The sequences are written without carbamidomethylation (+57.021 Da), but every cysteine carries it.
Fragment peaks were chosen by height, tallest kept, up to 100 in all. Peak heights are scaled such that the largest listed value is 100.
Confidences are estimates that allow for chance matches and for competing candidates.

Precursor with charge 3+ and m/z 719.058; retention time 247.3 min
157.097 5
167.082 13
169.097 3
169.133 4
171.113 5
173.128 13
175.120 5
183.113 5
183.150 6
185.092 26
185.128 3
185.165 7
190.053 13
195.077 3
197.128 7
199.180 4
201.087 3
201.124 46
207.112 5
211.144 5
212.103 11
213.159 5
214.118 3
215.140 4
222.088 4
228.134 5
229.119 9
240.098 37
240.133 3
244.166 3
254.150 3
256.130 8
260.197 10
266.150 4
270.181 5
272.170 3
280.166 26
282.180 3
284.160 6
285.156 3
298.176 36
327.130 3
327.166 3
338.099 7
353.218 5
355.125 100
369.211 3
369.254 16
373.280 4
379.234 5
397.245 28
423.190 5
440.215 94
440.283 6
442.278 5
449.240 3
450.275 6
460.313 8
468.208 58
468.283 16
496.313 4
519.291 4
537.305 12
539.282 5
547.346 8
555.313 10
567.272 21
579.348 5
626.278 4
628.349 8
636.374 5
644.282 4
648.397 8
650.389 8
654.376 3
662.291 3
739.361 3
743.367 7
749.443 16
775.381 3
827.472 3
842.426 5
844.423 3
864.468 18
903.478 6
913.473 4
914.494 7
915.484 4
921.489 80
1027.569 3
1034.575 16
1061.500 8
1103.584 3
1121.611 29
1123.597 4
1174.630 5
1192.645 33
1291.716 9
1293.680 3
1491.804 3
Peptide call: [Gln->pyro-Glu]-QQDIVPSLVASIGDTTSSLLK (near certain)
Modified residues: cyclisation to pyroglutamate on the N-terminus | Chemical formula: C94H159N23O34 | Measured neutral mass: 2154.152 Da
Fragment annotation: 260.20: y2 | 373.28: y3 | 460.31: y4 | 547.35: y5 | 648.40: y6 | 749.44: y7 | 864.47: y8 | 921.49: y9 | 1034.58: y10 | 1121.61: y11 | 1192.65: y12 | 1291.72: y13 | 240.10: b2 | 355.13: b3 | 468.21: b4 | 567.27: b5 | 903.48: y9-H2O | 1174.63: y12-H2O | 222.09: b2-H2O | 338.10: b3-NH3 | 1103.58: b11-H2O | 212.10: a2 | 327.13: a3 | 440.22: a4 | 539.28: a5 | 157.10: internal PS-CO | 167.08: internal PS-H2O | 169.13: internal VP-CO | 171.11: internal VA | 173.13: internal SL-CO | 183.11: internal SL-H2O | 185.09: internal PS | 185.17: internal IV-CO | 197.13: internal VP | 201.12: internal SL | 213.16: internal IV | 229.12: internal DI | 266.15: internal VPS-H2O | 280.17: internal PSL-H2O | 284.16: internal VPS | 298.18: internal PSL | 397.25: internal IVPS | 468.28: internal PSLVA | 555.31: internal PSLVAS

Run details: The material is from Homo sapiens. Experimental condition: material: cell line; strain: OVCAR5. Peptides were generated by digestion with trypsin. Fragment ions were generated by HCD.